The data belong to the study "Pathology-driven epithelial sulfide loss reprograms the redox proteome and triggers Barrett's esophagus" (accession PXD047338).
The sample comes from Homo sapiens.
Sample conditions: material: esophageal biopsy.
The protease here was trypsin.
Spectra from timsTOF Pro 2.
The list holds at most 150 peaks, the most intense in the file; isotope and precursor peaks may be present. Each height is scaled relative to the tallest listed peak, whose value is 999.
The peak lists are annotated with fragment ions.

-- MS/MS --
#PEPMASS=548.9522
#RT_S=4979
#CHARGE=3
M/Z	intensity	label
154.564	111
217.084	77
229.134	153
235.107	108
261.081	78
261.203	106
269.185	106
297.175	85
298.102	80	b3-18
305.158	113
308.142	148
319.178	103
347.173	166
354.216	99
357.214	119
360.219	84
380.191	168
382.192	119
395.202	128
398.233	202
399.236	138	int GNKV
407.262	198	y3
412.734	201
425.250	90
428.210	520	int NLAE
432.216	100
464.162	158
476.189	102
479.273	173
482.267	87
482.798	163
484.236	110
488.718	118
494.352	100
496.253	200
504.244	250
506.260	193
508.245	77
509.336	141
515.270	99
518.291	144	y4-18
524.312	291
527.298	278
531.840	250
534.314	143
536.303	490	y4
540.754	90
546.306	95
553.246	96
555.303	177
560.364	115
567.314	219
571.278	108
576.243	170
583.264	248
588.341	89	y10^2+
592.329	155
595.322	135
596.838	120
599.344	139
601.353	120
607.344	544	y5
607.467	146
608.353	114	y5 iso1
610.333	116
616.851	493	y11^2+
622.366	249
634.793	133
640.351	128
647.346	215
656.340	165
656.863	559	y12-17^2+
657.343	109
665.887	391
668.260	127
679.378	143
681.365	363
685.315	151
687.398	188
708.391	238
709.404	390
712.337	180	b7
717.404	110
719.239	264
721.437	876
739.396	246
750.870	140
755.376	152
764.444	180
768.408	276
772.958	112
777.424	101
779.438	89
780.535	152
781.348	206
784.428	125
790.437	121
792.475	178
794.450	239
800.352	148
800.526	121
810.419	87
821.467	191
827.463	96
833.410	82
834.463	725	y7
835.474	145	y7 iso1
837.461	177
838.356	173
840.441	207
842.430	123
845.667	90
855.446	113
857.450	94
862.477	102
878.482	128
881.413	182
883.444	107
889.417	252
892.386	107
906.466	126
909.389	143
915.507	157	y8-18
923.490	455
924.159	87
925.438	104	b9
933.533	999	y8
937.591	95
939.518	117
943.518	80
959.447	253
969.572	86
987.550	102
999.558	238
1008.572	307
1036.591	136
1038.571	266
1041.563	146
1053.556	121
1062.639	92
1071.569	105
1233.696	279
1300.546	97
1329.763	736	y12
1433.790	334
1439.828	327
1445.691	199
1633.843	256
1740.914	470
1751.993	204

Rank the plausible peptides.
EGEPGNKVNLAELFK 99%

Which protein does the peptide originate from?
Peroxiredoxin-5, mitochondrial (PRDX5, P30044), residues 69 to 83.

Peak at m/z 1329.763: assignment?
The peak at m/z 1329.763 is y12: the last 12 residues (PGNKVNLAELFK), charge 1+.

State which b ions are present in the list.
b7 and b9.